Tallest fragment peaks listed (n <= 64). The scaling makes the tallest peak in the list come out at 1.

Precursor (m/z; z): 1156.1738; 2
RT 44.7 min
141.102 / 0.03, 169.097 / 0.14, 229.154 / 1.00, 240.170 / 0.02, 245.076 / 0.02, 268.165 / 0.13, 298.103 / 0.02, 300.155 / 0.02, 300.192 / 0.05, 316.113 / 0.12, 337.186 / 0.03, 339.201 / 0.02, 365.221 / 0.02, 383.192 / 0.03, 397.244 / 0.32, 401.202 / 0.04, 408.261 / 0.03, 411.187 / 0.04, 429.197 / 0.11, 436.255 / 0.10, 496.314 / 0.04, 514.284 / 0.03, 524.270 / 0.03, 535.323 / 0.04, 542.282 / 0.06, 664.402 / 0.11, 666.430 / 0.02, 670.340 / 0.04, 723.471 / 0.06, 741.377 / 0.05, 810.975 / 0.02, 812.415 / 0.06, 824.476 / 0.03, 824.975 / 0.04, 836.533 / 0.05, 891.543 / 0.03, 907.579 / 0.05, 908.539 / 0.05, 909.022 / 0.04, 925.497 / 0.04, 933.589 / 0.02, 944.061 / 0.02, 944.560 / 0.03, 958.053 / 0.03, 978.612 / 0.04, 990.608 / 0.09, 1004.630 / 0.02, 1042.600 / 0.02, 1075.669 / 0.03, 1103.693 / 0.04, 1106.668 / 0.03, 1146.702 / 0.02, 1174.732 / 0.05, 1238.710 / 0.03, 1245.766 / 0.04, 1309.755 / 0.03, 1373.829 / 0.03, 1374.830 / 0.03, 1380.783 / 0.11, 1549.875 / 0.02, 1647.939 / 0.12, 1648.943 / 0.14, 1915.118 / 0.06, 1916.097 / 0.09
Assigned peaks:
m/z 229.154: y2
m/z 300.192: y3
m/z 397.244: y4
m/z 496.314: y5
m/z 664.402: y7
m/z 245.076: b2
m/z 316.113: b3
m/z 429.197: b4
m/z 542.282: b5
m/z 670.340: b6
m/z 741.377: b7
m/z 812.415: b8
m/z 925.497: b9
m/z 1238.710: b12
m/z 1309.755: b13
m/z 1380.783: b14
m/z 1647.939: b17
m/z 824.476: b17^2+
m/z 958.053: b20^2+
m/z 298.103: b3-H2O
m/z 411.187: b4-H2O
m/z 524.270: b5-H2O
m/z 401.202: a4
m/z 514.284: a5
m/z 141.102: internal AP-CO
m/z 169.097: internal AP
m/z 268.165: internal PAV
m/z 300.155: internal DAL
m/z 339.201: internal APAV
m/z 365.221: internal PAVP
m/z 436.255: internal PAVPA
m/z 535.323: internal PAVPAV
m/z 824.975: b17^2+ isotope
m/z 1648.943: b17 isotope
Possible peptides:
- EDALLQAALGKKAAPAVPAVPAPI [very high, 99%]
Molecular formula: C106H179N27O30; Precursor mass error: +0.8 ppm; Share of listed intensity explained: 74%; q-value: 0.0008; Measured neutral mass: 2310.333 Da

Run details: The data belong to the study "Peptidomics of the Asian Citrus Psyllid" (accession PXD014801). The sample analysed here came from Diaphorina citri. The study develops methods to extract endogenous peptides from the Asian citrus psyllid, the insect vector of the bacteria causing Huanglongbing, and describes its native peptidome with a focus on candidate neuropeptides. Phenol, chloroform/methanol and TCA/acetone extraction methods were compared. Take into account that no protease digestion was applied to these peptides. Instrument = Orbitrap Fusion Lumos.